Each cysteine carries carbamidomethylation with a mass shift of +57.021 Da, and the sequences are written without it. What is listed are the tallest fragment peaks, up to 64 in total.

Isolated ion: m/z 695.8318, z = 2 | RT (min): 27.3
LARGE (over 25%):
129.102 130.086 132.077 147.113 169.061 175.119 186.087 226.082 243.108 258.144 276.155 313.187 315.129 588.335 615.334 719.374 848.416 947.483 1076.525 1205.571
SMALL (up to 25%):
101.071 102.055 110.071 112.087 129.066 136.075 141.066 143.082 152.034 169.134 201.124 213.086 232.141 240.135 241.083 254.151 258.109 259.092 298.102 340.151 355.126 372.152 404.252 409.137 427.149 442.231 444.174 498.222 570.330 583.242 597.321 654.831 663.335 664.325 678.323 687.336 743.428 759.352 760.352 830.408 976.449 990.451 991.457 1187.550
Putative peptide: GQEEVEMPSKEK
How sure: 99%
Modified residues: none
Elemental formula: C57H95N15O23S
Calculated mass: 1389.6446 Da
Mass error: +3.2 ppm
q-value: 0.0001
Organism: Homo sapiens
Precursor neutral mass: 1389.649 Da
Stretches of unproven order: G1-Q2, P8-S9
Fragment ions: y5 588.34, b2 186.09, y1-H2O 129.10, y7 848.42, b2-NH3 169.06, y6 719.37, y8 947.48, y10 1205.57, y1 147.11, int PSK 313.19, b3 315.13, y9 1076.53, y2 276.16, y2-H2O 258.14, y1-NH3 130.09, int EE 259.09, Imm-E 102.06, b3-NH3 298.10, int EE-H2O 241.08, int PSKE 442.23, b4-NH3 427.15, Imm-Q 101.07, b4 444.17, y7-H2O 830.41, y3 404.25, y5-H2O 570.33, int QE 258.11, y10-H2O 1187.55

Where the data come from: The sample comes from Homo sapiens. The sample: strain: VCaP; material: prostate cancer cell line. Proteins were cut into peptides with trypsin. Note that the data were acquired on Q Exactive Plus with HCD fragmentation.